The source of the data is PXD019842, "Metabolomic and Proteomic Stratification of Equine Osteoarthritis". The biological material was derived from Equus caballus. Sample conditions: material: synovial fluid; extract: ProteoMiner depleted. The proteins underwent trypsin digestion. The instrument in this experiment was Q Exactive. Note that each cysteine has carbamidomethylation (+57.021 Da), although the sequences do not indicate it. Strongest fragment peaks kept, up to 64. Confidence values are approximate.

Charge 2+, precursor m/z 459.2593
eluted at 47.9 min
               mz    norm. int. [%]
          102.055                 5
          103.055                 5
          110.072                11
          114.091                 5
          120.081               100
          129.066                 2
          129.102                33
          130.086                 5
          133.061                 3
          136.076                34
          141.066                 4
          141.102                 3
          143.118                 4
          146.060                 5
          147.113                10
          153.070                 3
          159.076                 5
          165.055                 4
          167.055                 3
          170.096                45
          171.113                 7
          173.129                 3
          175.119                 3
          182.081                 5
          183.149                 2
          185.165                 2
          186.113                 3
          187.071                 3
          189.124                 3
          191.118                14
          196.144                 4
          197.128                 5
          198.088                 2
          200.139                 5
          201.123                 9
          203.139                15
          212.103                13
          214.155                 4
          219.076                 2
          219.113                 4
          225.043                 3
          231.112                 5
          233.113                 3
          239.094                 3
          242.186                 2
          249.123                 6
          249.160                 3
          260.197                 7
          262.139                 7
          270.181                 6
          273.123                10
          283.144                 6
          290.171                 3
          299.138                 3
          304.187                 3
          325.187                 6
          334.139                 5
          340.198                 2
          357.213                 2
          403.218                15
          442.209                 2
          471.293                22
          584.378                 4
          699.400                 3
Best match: FADIPNLK (favoured, 75%)
Assignments:
120.081  immonium F
129.102  y1-H2O
130.086  y1-NH3
147.113  y1
191.118  a2
219.113  b2
242.186  y2-H2O
260.197  y2
325.187  internal-IPN
334.139  b3
357.213  y3-NH3
471.293  y4
584.378  y5
699.400  y6